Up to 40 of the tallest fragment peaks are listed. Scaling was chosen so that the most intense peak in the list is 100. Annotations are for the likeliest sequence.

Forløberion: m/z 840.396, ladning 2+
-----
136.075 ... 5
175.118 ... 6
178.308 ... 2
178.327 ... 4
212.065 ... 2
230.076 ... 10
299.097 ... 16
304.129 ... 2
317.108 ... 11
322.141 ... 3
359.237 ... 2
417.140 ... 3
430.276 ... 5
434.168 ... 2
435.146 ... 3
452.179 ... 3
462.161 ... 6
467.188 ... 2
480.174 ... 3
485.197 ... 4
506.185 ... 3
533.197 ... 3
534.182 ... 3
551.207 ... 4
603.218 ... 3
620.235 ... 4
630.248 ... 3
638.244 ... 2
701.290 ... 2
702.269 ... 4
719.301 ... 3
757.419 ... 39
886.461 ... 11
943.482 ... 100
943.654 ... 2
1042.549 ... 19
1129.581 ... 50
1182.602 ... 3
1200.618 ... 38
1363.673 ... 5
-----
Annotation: y1 +R (175.118) | y3 +AL (359.237) | y4 +A (430.276) | y7 +PTE (757.419) | y8 +E (886.461) | y9 +G (943.482) | y10 +V (1042.549) | y11 +S (1129.581) | y12 +A (1200.618) | y13 +Y (1363.673) | b2 +DN (230.076) | b3 +S (317.108) | b4 +Y (480.174) | b5 +A (551.207) | b6 +S (638.244) | y12-H2O (1182.602) | b2-H2O (212.065) | b3-H2O (299.097) | b4-H2O (462.161) | b5-H2O (533.197) | b5-NH3 (534.182) | b6-H2O (620.235) | b7-H2O (719.301) | a4 (452.179) | int(SYA-H2O) (304.129) | int(SYA) (322.141) | imm(Y) (136.075)
Candidate: DNSYASVGEPTEAALR [confident]
Elemental formula: C70H110N20O28
Calculated monoisotopic mass: 1678.7798 Da
Explained intensity: 91%
Measured neutral mass: 1678.777 Da
Residues whose order the peaks leave open: D1-N2, P10-E12, A14-L15

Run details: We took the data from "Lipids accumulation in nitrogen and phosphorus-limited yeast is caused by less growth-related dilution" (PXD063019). The study's record names Yarrowia lipolytica and Rhodotorula toruloides. The sample: strain: IFO0880; material: cells; method: label-free data-dependent acquisition, Orbitrap Fusion Lumos. Protease used: trypsin. Which fragmentation method? HCD.